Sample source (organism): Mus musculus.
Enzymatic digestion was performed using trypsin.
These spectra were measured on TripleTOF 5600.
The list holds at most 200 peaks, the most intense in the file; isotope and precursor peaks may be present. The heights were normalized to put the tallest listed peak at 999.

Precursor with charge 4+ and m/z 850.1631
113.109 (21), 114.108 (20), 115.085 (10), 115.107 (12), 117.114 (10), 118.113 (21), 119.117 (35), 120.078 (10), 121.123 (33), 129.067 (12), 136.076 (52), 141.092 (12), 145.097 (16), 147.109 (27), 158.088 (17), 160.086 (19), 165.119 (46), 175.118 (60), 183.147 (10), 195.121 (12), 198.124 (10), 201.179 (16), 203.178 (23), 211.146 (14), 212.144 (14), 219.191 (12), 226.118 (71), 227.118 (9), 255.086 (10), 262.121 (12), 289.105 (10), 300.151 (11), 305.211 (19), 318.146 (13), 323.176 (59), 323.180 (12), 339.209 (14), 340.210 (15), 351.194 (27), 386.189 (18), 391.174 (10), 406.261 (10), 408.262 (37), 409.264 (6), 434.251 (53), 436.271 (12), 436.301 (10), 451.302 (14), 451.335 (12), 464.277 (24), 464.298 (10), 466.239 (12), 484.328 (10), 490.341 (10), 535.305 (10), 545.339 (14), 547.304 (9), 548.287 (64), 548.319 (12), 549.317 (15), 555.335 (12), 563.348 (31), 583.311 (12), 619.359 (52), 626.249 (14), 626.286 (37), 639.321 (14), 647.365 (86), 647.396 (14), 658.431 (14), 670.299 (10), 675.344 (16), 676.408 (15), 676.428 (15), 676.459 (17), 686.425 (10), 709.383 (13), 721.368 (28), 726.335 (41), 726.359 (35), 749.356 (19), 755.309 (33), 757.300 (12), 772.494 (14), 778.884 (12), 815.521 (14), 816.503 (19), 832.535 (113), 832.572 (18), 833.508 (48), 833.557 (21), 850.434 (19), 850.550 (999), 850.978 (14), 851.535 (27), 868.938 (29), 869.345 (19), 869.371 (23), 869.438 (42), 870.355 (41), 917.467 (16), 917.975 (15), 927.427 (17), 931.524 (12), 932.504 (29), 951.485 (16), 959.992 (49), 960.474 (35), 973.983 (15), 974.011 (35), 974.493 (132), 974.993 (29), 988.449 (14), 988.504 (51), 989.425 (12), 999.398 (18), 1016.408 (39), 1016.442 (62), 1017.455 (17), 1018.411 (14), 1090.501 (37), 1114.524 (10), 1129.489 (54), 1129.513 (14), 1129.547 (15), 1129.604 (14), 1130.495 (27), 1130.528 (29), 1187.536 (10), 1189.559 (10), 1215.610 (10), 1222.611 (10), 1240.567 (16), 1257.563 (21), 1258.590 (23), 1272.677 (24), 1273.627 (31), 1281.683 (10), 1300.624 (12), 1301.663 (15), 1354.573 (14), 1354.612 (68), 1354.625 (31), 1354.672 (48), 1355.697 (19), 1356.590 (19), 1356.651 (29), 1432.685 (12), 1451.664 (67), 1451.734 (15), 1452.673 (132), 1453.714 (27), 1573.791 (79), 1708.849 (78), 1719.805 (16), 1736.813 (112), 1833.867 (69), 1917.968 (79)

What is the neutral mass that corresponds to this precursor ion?
M = (m/z − 1.00728) × 4 = 3396.623 Da.

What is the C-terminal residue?
Arginine [R].

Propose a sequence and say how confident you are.
[iTRAQ8plex]-ENVPEDSRPSTGYPLPPQIFNEC[Carbamidomethyl]QYR
How sure: 99%

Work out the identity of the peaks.
113.109 reporter ion, 114.108 reporter ion, 115.107 reporter ion, 117.114 reporter ion, 118.113 reporter ion, 119.117 reporter ion, 136.076 immonium Y, 175.118 y1, 305.211 cleaved tag, 318.146 internal GYP, 406.261 a1, 434.251 b1, 466.239 y3, 548.287 b2, 619.359 a3, 647.365 b3, 726.335 y11(2+), 755.309 y5, 778.884 b12-NH3(2+), 868.938 b13(2+), 869.345 y6, 869.438 b13(2+) iso1, 917.467 b14(2+), 917.975 b14(2+) iso1, 973.983 b15(2+), 988.504 b6, 999.398 y7-NH3, 1016.442 y7, 1129.513 y8, 1257.563 y9, 1354.625 y10, 1451.664 y11, 1573.791 b12, 1708.849 a13, 1719.805 b13-NH3, 1736.813 b13, 1833.867 b14